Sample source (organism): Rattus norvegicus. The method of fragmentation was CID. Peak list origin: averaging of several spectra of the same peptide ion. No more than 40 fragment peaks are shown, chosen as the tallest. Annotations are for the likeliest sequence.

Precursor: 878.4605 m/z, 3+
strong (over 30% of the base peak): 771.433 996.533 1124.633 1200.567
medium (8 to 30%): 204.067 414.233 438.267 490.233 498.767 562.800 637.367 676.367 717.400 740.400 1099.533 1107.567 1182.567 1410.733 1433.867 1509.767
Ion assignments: 771.433 y7, 996.533 y9, 498.767 y9(2+), 562.800 y10(2+), 717.400 y13(2+), 414.233 b5, 1099.533 b12, 1200.567 b13, 1410.733 b15, 1509.767 b16, 1107.567 y10-NH3, 637.367 b8-H2O, 1182.567 b13-H2O, 438.267 PLVQ internal
First choice: GSGLVGALDEAETPLVQPQPELEVGK
Confidence in the match: strong
Explained intensity: 79% | Cleavages seen: 7 of 25 | From protein: Voltage-dependent R-type calcium channel subunit alpha-1E (Cacna1e, Q07652) | Species: Rattus norvegicus